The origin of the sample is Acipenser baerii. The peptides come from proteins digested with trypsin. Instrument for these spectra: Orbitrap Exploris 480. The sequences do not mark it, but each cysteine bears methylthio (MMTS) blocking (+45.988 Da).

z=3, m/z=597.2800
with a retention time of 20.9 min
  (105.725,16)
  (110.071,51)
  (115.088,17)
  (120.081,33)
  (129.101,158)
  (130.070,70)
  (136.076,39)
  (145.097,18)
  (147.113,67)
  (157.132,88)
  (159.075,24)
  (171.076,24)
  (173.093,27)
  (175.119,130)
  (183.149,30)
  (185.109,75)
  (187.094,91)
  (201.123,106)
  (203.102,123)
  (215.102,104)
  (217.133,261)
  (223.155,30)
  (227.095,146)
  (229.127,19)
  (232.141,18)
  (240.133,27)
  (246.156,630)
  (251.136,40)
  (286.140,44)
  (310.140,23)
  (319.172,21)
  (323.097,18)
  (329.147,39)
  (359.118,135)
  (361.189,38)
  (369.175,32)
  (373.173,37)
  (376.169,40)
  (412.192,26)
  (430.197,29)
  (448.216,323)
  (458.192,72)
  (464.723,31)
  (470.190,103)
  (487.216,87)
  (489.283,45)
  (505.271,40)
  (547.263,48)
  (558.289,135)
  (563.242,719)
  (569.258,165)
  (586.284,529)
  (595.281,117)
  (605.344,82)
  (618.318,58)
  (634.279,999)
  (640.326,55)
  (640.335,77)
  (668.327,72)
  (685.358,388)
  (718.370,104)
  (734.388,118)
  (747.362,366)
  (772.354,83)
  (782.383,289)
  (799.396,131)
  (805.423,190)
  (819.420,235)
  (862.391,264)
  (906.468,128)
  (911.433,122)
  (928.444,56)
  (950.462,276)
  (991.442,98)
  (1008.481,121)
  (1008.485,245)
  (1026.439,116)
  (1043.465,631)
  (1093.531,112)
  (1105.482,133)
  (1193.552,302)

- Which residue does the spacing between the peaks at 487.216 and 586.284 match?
  Peak-to-peak difference 99.068; matches valine (V), residue mass 99.068.

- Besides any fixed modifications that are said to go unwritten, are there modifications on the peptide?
  No modification to report.

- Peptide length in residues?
  The peptide has 16 residues.

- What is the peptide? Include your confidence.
  KEDNVVNEDLADSDAR
Conf.: 0.99

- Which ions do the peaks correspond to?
  634.28 y6, 563.24 y5, 1043.47 b9, 246.16 y2, 586.28 b5, 685.36 b6, 747.36 y7, 448.22 y4, 862.39 y8, 569.26 b5-NH3, 558.29 a5, 359.12 internal EDN, 1105.48 y10, 799.40 b7, 175.12 y1, 1026.44 b9-NH3, 470.19 b4-NH3, 991.44 y9, 487.22 b4, 668.33 b6-NH3, 458.19 internal EDNV, 928.44 b8, 329.15 internal DNV, 361.19 y3, 373.17 b3, 464.72 b8 2+, 240.13 b2-H2O, 229.13 y2-NH3

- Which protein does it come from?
  Annexin (EOD39_7575, A0A444U6F4, Acipenser ruthenus), residues 180 to 195.

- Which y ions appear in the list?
  y1, y2, y3, y4, y5, y6, y7, y8, y9 and y10.

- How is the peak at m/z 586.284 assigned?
  Identity of m/z 586.284: b5 - the first 5 residues (KEDNV), charge 1+.